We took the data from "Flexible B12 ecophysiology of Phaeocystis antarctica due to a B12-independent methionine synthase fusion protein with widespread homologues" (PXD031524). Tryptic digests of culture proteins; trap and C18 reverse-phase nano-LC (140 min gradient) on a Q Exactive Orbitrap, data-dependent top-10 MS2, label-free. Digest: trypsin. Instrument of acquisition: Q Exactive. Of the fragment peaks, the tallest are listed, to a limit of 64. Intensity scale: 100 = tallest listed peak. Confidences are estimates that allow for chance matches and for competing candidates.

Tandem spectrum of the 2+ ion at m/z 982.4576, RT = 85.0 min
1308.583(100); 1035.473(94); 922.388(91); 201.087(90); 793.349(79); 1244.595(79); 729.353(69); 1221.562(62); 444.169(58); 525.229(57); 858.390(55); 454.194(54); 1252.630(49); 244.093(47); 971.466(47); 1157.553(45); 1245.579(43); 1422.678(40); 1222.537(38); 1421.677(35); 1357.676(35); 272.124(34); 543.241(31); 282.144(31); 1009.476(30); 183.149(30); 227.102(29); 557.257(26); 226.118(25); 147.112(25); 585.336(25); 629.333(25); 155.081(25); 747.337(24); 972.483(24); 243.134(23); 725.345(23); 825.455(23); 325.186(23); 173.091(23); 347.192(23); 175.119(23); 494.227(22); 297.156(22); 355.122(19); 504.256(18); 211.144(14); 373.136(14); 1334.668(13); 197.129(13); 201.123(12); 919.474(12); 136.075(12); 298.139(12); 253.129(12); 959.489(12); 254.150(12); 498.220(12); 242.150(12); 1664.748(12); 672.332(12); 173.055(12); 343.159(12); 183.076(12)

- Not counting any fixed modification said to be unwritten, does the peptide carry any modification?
  Yes. Modification list: oxidation on M15.

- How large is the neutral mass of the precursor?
  1962.901 Da, obtained as 2 × (m/z − 1.00728).

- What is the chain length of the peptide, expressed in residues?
  Number of residues: 18.

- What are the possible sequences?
  EAVDGALSWLEGNQM(ox)AEK - 99%

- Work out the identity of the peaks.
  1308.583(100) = y11; 1035.473(94) = y9; 922.388(91) = y8; 201.087(90) = b2; 793.349(79) = y7; 1244.595(79) = y11-CH4SO; 729.353(69) = y7-CH4SO; 1221.562(62) = y10; 444.169(58) = unassigned; 525.229(57) = b6-H2O; 858.390(55) = y8-CH4SO; 454.194(54) = b5-H2O; 1252.630(49) = unassigned; 244.093(47) = int(DGA); 971.466(47) = unassigned; 1157.553(45) = y10-CH4SO; 1245.579(43) = unassigned; 1422.678(40) = y12 isotope; 1222.537(38) = unassigned; 1421.677(35) = y12; 1357.676(35) = y12-CH4SO; 272.124(34) = int(VDG); 543.241(31) = b6; 282.144(31) = b3-H2O; 1009.476(30) = unassigned; 183.149(30) = unassigned; 227.102(29) = unassigned; 557.257(26) = unassigned; 226.118(25) = unassigned; 147.112(25) = y1; 585.336(25) = unassigned; 629.333(25) = unassigned; 155.081(25) = unassigned; 747.337(24) = unassigned; 972.483(24) = unassigned; 243.134(23) = int(LE); 725.345(23) = b8-H2O; 825.455(23) = unassigned; 325.186(23) = unassigned; 173.091(23) = a2; 347.192(23) = y3; 175.119(23) = unassigned; 494.227(22) = y4; 297.156(22) = unassigned; 355.122(19) = unassigned; 504.256(18) = unassigned; 211.144(14) = unassigned; 373.136(14) = unassigned; 1334.668(13) = unassigned; 197.129(13) = unassigned; 201.123(12) = int(LS); 919.474(12) = unassigned; 136.075(12) = unassigned; 298.139(12) = unassigned; 253.129(12) = unassigned; 959.489(12) = unassigned; 254.150(12) = unassigned; 498.220(12) = unassigned; 242.150(12) = int(GAL); 1664.748(12) = y15; 672.332(12) = y6-CH4SO; 173.055(12) = int(DG); 343.159(12) = int(AVDG); 183.076(12) = b2-H2O

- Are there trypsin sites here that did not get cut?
  Missed sites: 0.

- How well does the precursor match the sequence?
  Expected m/z 982.4569; deviation +0.7 ppm.

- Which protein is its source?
  Heat shock protein 70 (PANT1444_LOCUS8544, A0A7S0EID2), residues 73 to 90.